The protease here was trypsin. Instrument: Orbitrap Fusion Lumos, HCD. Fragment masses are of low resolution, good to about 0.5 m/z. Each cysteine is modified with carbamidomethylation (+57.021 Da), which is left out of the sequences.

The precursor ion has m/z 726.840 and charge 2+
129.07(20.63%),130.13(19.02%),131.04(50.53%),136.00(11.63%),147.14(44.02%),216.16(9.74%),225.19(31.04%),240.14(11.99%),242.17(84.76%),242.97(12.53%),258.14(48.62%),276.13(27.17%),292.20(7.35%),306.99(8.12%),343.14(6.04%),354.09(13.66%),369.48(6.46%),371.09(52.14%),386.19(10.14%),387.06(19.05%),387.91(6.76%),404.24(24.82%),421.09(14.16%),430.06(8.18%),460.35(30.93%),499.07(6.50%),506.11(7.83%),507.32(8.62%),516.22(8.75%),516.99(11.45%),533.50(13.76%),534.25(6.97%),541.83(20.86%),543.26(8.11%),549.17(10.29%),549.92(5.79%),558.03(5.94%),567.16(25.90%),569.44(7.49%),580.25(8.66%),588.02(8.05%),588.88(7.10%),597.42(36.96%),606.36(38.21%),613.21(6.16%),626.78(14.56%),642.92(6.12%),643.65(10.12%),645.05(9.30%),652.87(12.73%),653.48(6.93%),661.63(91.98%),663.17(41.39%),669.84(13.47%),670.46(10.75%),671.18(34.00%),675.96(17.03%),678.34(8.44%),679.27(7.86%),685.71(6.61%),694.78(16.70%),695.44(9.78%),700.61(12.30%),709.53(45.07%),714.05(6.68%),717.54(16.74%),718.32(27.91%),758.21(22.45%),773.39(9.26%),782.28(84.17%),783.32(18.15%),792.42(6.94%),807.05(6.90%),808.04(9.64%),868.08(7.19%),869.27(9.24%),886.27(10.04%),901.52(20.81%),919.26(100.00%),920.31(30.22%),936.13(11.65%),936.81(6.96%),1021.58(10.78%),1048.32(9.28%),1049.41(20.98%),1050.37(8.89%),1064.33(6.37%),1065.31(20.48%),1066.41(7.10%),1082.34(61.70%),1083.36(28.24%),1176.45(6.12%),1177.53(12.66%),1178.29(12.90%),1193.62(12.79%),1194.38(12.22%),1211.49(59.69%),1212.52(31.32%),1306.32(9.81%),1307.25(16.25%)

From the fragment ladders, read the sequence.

Precursor: m/z 726.840; charge: 2+; neutral mass: 1451.665 Da.

y series (read from the C-terminus; start 19.018, water plus a proton):
y1 147.14: +128.12 = K/Q
y2 276.13: +128.99 = E
y3 404.24: +128.11 = K/Q
y4 567.16: +162.92 = Y
y5 695.44: +128.28 = K/Q
y6 782.28: +86.84 = S
y7 919.26: +136.98 = H
y8 1082.34: +163.08 = Y
y9 1211.49: +129.15 = E
Last y -> MH+ (whole peptide): 241.18 = a gap that fits K/Q + L/I (order open)

b series, read from the N-terminus, beginning at a proton (1.007):
b2 242.17: +241.16 = a gap that fits K/Q + L/I (order open)
b3 371.09: +128.92 = E
b4 534.25: +163.16 = Y
b5 671.18: +136.93 = H
b6 758.21: +87.03 = S
b7 886.27: +128.06 = K/Q
b8 1049.41: +163.14 = Y
b9 1177.53: +128.12 = K/Q
b10 1306.32: +128.79 = E
From the end of the b ladder to the whole peptide (MH+, less water): 128.34 = K/Q

These singly charged ions give only part of the sequence: {241.16}EYHS(K/Q)Y(K/Q)E(K/Q).

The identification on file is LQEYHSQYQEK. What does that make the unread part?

241.16: LQ, 241.143 by calculation
Whole peptide: calculated 1451.668 Da, measured 1451.665.

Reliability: 0.99
Annotation: 129.07 (y1-H2O), 136.00 (imm(Y)), 147.14 (y1), 242.17 (b2), 276.13 (y2), 343.14 (a3), 354.09 (b3-NH3), 371.09 (b3), 386.19 (y3-H2O), 387.06 (y3-NH3), 387.91 (y3-NH3 M+1), 404.24 (y3), 460.35 (y7++), 506.11 (a4), 516.22 (b4-H2O), 516.99 (b4-NH3), 534.25 (b4), 541.83 (y8++), 549.17 (y4-H2O), 567.16 (y4), 606.36 (y9++), 670.46 (y10++), 671.18 (b5), 695.44 (y5), 758.21 (b6), 782.28 (y6), 783.32 (y6 M+1), 869.27 (b7-NH3), 886.27 (b7), 919.26 (y7), 920.31 (y7 M+1), 1049.41 (b8), 1050.37 (b8 M+1), 1064.33 (y8-H2O), 1082.34 (y8), 1083.36 (y8 M+1), 1177.53 (b9), 1211.49 (y9), 1212.52 (y9 M+1), 1306.32 (b10)